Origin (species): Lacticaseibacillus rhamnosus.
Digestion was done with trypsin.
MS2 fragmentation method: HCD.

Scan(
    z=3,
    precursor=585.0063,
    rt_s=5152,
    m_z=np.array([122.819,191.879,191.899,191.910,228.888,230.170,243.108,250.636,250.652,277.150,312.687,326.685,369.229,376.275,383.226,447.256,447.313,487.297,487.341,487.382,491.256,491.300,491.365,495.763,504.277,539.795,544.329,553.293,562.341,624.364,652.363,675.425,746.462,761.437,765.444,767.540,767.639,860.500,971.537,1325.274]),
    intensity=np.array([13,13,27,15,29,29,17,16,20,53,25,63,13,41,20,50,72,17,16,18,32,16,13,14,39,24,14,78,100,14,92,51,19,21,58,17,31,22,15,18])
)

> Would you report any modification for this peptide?
Yes, the following: a TMT 6/10/11-plex tag on the N-terminus and a TMT 6/10/11-plex tag on K12.

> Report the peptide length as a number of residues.
Residues: 12.

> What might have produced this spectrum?
[TMT6plex]-AHDVIQNALDAK[TMT6plex]
ID confidence: confident

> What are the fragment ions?
230.17 tag ion, 243.11 internal-QN, 277.15 b3++, 326.69 b4++, 376.28 y1+, 383.23 b5++, 447.26 b6++, 447.31 y2+, 495.76 b7-NH3++, 504.28 b7++, 539.80 b8++, 544.33 y3-H2O+, 553.29 b3+, 562.34 y3+, 624.36 a4+, 652.36 b4+, 675.43 y4+, 746.46 y5+, 765.44 b5+, 860.50 y6+, 971.54 y7-NH3+